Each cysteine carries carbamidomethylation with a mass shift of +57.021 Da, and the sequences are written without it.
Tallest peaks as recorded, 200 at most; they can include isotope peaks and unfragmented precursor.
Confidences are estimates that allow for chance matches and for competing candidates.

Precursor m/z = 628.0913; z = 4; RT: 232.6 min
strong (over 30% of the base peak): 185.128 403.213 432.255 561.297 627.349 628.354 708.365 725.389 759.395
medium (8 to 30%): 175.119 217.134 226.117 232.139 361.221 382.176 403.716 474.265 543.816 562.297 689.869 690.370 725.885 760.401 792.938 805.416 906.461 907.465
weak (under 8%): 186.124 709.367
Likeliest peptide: AIAPQAEIILLHAYEAPFEASVR (fairly confident, 90%)
Chemical formula: C116H181N29O33
Monoisotopic mass: 2508.3377 Da
Share of listed intensity explained: 45%
Bonds covered: 7 of 22
Species: Pseudomonas putida
Precursor neutral mass: 2508.336 Da
Order not shown by the fragments: A1-I2, A3-A16, S21-V22
Peak identities:
ion	m/z
y1	175.119
b2	185.128
int. PQ	226.117
y3	361.221
y7²⁺	403.213
y7²⁺ 13C	403.716
y4	432.255
y5	561.297
y5 13C	562.297
y6	708.365
y6 13C	709.367
y7	805.416

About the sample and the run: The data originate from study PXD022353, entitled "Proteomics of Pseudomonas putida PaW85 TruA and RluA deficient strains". Sampled organism(s): Pseudomonas putida KT2440. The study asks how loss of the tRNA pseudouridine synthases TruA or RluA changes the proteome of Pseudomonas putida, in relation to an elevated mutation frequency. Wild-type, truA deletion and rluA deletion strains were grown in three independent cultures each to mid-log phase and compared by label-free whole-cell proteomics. Experimental condition: strain: PaW85 (KT2440 isogenic); material: whole cells; genotype: truA deletion; medium: M9 glucose + casamino acids; time: mid-log phase. Protein digestion was performed with trypsin. MS used: LTQ Orbitrap XL.